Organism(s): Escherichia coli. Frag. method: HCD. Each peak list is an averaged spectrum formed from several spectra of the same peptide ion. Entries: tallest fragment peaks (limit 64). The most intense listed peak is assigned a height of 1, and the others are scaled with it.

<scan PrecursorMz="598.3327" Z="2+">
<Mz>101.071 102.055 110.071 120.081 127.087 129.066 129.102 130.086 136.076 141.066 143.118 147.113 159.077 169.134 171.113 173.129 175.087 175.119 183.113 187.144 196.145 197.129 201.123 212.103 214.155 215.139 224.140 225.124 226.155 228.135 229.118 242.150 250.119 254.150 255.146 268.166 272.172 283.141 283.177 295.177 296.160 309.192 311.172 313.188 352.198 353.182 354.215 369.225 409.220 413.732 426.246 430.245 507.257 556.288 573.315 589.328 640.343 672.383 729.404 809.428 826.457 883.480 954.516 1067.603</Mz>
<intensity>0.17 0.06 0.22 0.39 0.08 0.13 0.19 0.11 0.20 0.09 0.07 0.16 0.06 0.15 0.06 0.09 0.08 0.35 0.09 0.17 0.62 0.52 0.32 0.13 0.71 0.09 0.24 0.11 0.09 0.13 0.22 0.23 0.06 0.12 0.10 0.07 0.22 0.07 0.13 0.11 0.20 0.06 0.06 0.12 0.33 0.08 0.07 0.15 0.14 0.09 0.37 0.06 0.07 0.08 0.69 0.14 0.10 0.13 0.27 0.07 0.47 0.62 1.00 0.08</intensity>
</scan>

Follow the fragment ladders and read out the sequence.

A neutral mass of 1194.651 Da follows from the precursor at m/z 598.3327 with charge 2+.

y ladder as read from the C-terminus, with water plus a proton (19.018) as the base:
y1 175.119: +156.101 = R
y2 272.172: +97.053 = P
y3 369.225: +97.053 = P
y4 426.246: +57.021 = G
y5 573.315: +147.069 = F
y6 672.383: +99.068 = V
y7 729.404: +57.021 = G
y8 826.457: +97.053 = P
y9 883.480: +57.023 = G
y10 954.516: +71.036 = A
y11 1067.603: +113.087 = L/I
Going from the last y ion to the whole peptide (MH+): 128.06 = Q

b ladder, starting at 1.007 for a proton, read from the N-terminus:
b2 242.150: +241.143 = perhaps L/I + Q (order unknown)
b3 313.188: +71.038 = A

The peptide matched here is QLAGPGVFGPPR; its mass is calculated as 1194.651 Da. The steps do not tell L from I, so the letters chosen there are not shown by the ladders.

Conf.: 0.99
What each peak is:
y1 175.119
y2 272.172
y3 369.225
y4 426.246
y5 573.315
y6 672.383
y7 729.404
y8 826.457
y8++ 413.732
y9 883.480
y10 954.516
y11 1067.603
b2 242.150
b3 313.188
y2-NH3 255.146
y4-NH3 409.220
y5-NH3 556.288
b2-H2O 224.140
b2-NH3 225.124
b3-H2O 295.177
b3-NH3 296.160
b4-H2O 352.198
b4-NH3 353.182
b6-NH3 507.257
b9-H2O 809.428
a1 101.071
a2 214.155
parent-H2O++ 589.328
int(AG) 129.066
int(GPG) 212.103
int(PGV) 254.150
int(AGPG) 283.141
int(GPGV) 311.172
Imm-F 120.081